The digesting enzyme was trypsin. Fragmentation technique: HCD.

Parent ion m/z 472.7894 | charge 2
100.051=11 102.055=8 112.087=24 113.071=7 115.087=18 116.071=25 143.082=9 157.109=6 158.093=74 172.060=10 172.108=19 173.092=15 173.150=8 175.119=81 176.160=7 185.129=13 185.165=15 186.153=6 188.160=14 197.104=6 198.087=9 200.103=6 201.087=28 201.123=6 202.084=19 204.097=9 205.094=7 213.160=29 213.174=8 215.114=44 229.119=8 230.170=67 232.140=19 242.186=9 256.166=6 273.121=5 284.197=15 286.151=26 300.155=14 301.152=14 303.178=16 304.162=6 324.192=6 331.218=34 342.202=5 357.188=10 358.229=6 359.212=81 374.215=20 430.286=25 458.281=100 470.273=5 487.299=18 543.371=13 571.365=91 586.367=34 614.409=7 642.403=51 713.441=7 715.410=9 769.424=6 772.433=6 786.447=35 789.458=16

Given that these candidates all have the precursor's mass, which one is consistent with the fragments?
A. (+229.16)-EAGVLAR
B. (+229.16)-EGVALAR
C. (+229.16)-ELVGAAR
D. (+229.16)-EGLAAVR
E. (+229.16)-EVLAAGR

Select E ((+229.16)-EVLAAGR).

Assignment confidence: 0.99
Fragment ions: 102.055 -> immonium E; 112.087 -> immonium R-NH3; 115.087 -> internal AA-CO; 143.082 -> internal AA; 157.109 -> y1-H2O; 158.093 -> y1-NH3; 175.119 -> y1; 185.129 -> internal LA; 185.165 -> internal VL-CO; 200.103 -> internal AAG; 213.160 -> internal VL; 215.114 -> y2-NH3; 230.170 -> tag ion; 232.140 -> y2; 256.166 -> internal LAA; 284.197 -> internal VLA; 286.151 -> y3-NH3; 303.178 -> y3; 331.218 -> a1; 357.188 -> y4-NH3; 359.212 -> b1; 374.215 -> y4; 430.286 -> a2; 458.281 -> b2; 470.273 -> y5-NH3; 487.299 -> y5; 543.371 -> a3; 571.365 -> b3; 586.367 -> y6; 614.409 -> a4; 642.403 -> b4; 713.441 -> b5